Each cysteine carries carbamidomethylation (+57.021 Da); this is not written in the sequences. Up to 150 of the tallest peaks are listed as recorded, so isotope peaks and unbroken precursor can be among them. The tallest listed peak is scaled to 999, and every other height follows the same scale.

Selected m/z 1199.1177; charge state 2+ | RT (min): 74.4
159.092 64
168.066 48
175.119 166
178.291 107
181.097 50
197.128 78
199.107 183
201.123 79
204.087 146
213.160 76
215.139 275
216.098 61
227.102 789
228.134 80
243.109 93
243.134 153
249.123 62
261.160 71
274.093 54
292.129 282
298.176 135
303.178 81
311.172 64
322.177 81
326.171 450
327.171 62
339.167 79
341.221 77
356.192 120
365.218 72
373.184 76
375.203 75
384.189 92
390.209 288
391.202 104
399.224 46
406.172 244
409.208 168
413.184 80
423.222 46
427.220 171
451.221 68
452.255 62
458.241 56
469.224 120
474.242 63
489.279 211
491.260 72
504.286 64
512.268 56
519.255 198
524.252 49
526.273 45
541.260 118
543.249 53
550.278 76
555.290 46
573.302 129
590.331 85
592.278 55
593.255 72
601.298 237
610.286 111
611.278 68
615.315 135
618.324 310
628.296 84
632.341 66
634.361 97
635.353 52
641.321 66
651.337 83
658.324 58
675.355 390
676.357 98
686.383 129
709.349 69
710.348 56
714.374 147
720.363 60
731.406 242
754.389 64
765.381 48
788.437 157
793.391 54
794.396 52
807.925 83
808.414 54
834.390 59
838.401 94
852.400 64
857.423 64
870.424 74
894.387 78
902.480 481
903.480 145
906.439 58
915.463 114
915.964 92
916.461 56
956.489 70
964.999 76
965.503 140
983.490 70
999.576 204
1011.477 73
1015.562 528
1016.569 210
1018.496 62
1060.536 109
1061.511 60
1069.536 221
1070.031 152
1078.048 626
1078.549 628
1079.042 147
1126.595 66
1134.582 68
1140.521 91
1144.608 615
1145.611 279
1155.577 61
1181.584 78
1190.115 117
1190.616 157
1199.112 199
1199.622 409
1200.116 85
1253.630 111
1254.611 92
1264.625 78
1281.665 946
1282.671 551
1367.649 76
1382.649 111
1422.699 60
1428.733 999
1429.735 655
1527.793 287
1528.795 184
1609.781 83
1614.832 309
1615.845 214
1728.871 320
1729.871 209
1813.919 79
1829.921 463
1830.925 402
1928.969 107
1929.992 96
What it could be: {"ELPEVTNSVFHEINLWVSQR": "99%"}
Elemental formula: C108H165N29O33
Error: +3.5 ppm
Explained intensity: 69%
Residues whose order the peaks leave open: P3-E4
Marked peaks:
mz,ion
159.092,immonium W
175.119,y1
199.107,int PE-CO
201.123,int VT
215.139,a2
216.098,int TN
227.102,int PE
228.134,int IN
243.134,b2
303.178,y2
322.177,b3-H2O
326.171,int PEV
373.184,y3-NH3
390.209,y3
427.220,int PEVT
451.221,b4-H2O
469.224,b4
489.279,y4
541.260,int PEVTN
550.278,b5-H2O
628.296,int PEVTNS
651.337,b6-H2O
658.324,y5-NH3
675.355,y5
676.357,y5 isotope
765.381,b7-H2O
788.437,y6
807.925,y13++
852.400,b8-H2O
870.424,b8
902.480,y7
903.480,y7 isotope
915.463,y15++
915.964,y15++ isotope
916.461,y15++ 2nd isotope
956.489,y16-NH3++
964.999,y16++
965.503,y16++ isotope
1015.562,y8
1016.569,y8 isotope
1069.536,y18-NH3++
1070.031,y18-NH3++ isotope
1078.048,y18++
1078.549,y18++ isotope
1079.042,y18++ 2nd isotope
1126.595,y9-H2O
1134.582,y19++
1144.608,y9
1145.611,y9 isotope
1190.115,parent-H2O++
1190.616,parent-H2O++ isotope
1199.112,parent++
1199.622,parent++ isotope
1200.116,parent++ 2nd isotope
1264.625,y10-NH3
1281.665,y10
1282.671,y10 isotope
1382.649,b12
1428.733,y11
1429.735,y11 isotope
1527.793,y12
1528.795,y12 isotope
1609.781,b14
1614.832,y13
1615.845,y13 isotope
1728.871,y14
1729.871,y14 isotope
1829.921,y15
1830.925,y15 isotope
1928.969,y16

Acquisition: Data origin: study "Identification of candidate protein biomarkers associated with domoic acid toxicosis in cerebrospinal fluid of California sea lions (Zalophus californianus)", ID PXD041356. Sampled organism(s): Zalophus californianus. Proteomics of cerebrospinal fluid from stranded California sea lions to find candidate biomarkers of domoic acid toxicosis. Animals were grouped as acute toxicosis (n=8), chronic toxicosis (n=19) or no toxicosis (n=13), with 40 post-mortem CSF samples analysed label-free. The sample: material: cerebrospinal fluid; setting: stranded animals in rehabilitation, collected post-mortem. Proteins were digested with trypsin. Which instrument? Orbitrap Fusion Lumos.